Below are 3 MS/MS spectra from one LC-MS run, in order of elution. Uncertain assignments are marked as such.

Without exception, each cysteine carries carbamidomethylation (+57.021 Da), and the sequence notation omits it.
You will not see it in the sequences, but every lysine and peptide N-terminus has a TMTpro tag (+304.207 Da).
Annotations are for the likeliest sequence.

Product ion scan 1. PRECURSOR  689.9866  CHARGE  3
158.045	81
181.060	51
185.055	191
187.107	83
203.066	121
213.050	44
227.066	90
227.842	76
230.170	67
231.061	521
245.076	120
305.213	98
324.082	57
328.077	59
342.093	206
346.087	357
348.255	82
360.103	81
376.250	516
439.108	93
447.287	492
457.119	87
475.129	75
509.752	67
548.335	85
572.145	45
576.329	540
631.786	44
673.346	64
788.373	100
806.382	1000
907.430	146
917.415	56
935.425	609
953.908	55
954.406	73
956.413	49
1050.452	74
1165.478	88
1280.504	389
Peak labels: y6++ (509.752), y8++ (631.786), b1 (376.250), b2 (447.287), b3 (576.329), b5 (806.382), b6 (935.425), b7 (1050.452), b8 (1165.478), b4-H2O (673.346), b5-H2O (788.373), b6-H2O (917.415), a1 (348.255), a3 (548.335), a6 (907.430), int(DD-CO) (203.066), int(ED-H2O) (227.066), int(DD) (231.061), int(ED) (245.076), int(EDD-H2O) (342.093), int(EDD) (360.103), int(DDED) (475.129), intact tag (305.213)
Assignment: AAEDDEDDDVDTK and a sodium ion in place of a proton (+21.982 Da), position not fixed by the fragments (90%)

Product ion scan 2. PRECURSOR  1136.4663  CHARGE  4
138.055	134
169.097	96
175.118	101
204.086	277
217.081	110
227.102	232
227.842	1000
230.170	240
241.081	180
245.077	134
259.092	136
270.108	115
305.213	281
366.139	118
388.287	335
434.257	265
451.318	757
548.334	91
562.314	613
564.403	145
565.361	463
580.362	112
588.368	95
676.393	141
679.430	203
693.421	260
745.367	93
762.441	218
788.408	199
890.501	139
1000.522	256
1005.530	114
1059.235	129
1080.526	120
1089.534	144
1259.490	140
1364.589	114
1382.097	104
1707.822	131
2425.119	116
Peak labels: y1 (451.318), y2 (565.361), y3 (693.421), b1 (434.257), b2 (562.314), b4 (788.408), b9 (1364.589), y2-NH3 (548.334), y3-NH3 (676.393), y4-H3PO4 (762.441), y5-H3PO4 (890.501), y6-H3PO4 (1005.530), intact tag (305.213)
Assignment: EQPEM(ox)EDANS(ph)EKS(ph)INEENGEVS(ph)EDQS(ph)QNK (70%)

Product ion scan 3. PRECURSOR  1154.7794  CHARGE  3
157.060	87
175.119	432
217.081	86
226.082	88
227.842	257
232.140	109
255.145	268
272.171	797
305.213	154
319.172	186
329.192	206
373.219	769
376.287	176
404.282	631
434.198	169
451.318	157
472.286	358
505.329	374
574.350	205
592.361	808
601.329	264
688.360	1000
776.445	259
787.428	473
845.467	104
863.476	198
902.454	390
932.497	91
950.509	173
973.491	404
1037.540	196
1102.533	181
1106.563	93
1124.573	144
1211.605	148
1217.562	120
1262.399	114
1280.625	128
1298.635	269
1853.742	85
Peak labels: y1 (175.119), y2 (272.171), y3 (373.219), y4 (472.286), y5 (601.329), y6 (688.360), y7 (787.428), y8 (902.454), y9 (973.491), y10 (1102.533), y11 (1217.562), b1 (404.282), b2 (505.329), b3 (592.361), b5 (776.445), b6 (863.476), b7 (950.509), b8 (1037.540), b9 (1124.573), b10 (1211.605), b11 (1298.635), y2-NH3 (255.145), b3-H2O (574.350), b6-H2O (845.467), b7-H2O (932.497), b9-H2O (1106.563), b11-H2O (1280.625), a1 (376.287), int(SE) (217.081), intact tag (305.213)
Assignment: VTSPSSSSSSSSS(ph)DS(ph)ES(ph)DDEADVSEVTPR (45%); or VTSPSSSSSSSS(ph)SDS(ph)ES(ph)DDEADVSEVTPR (15%); or VTSPSSSSSSSS(ph)S(ph)DSES(ph)DDEADVSEVTPR (15%); or VTSPSSSSSSSS(ph)S(ph)DS(ph)ESDDEADVSEVTPR (10%)

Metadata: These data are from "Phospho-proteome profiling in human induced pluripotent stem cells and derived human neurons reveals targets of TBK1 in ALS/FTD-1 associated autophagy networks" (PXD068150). Derived from Homo sapiens. Sample details: method: TMTpro 18-plex, Orbitrap HCD MS2. Proteolysis was carried out with trypsin. Fragmentation | HCD.